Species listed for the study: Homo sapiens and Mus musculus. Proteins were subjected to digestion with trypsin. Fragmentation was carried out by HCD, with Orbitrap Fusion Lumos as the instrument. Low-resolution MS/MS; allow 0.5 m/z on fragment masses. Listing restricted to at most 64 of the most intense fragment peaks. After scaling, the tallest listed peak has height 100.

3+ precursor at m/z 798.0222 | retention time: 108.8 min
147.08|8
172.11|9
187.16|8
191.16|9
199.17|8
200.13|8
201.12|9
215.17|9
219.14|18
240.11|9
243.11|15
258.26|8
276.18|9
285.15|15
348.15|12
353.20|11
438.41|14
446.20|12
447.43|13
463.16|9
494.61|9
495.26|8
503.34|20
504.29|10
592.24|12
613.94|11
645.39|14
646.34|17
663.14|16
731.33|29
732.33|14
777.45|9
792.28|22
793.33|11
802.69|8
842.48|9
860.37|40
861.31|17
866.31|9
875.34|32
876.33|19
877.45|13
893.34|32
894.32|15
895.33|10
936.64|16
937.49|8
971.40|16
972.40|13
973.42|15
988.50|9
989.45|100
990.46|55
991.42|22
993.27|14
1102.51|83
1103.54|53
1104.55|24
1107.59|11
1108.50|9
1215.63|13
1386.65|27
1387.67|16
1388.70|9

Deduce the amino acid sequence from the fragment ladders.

The 3+ precursor at m/z 798.0222 corresponds to a neutral mass of 2391.045 Da.

y ladder as read from the C-terminus, with water plus a proton (19.018) as the base:
y1 147.08: +128.06 = K/Q
y2 276.18: +129.10 = E
y4 446.20: +170.02 = a gap, perhaps A + V, or G + L/I
y5 503.34: +57.14 = G
y6 731.33: +227.99 = C(+125.05)
y7 860.37: +129.04 = E
y8 989.45: +129.08 = E
y9 1102.51: +113.06 = L/I
y10 1215.63: +113.12 = L/I
y12 1386.65: +171.02 = a gap, perhaps G + N
End of the y ladder to MH+: 1005.40 = a stretch that the mass alone does not identify

b ladder as read from the N-terminus, with a proton (1.007) as the base:
b2 219.14: +218.13 = a gap, perhaps A + F, or A + M(+15.99), or M + S
b3 348.15: +129.01 = E
b4 463.16: +115.01 = D
b5 592.24: +129.08 = E
b6 663.14: +70.90 = A
b7 792.28: +129.14 = E
b8 893.34: +101.06 = T

Joining the ladders at b 893.34 and y 1386.65: 113.07 = L/I

Putting the steps together: <218.13>EDEAETL<171.02>LLEEC(+125.05)G<170.02>E(K/Q). This is not a full sequence. L is written for L/I.

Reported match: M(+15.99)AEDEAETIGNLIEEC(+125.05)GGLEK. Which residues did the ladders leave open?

M(+15.99)A accounts for the 218.13 gap (calc. 218.073).
GN accounts for the 171.02 gap (calc. 171.064).
GL accounts for the 170.02 gap (calc. 170.106).
Total: 2391.046 Da calculated, 2391.045 Da from the precursor.

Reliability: 0.99
Annotated peaks: 147.08 y1, 191.16 a2, 201.12 b2-H2O, 219.14 b2, 276.18 y2, 348.15 b3, 446.20 y4, 463.16 b4, 495.26 y8(2+), 503.34 y5, 592.24 b5, 663.14 b6, 731.33 y6, 732.33 y6 M+1, 792.28 b7, 793.33 b7 M+1, 860.37 y7, 861.31 y7 M+1, 875.34 b8-H2O, 876.33 b8-H2O M+1, 893.34 b8, 894.32 b8 M+1, 971.40 y8-H2O, 988.50 b9-H2O, 989.45 y8, 990.46 y8 M+1, 1102.51 y9, 1103.54 y9 M+1, 1215.63 y10, 1386.65 y12, 1387.67 y12 M+1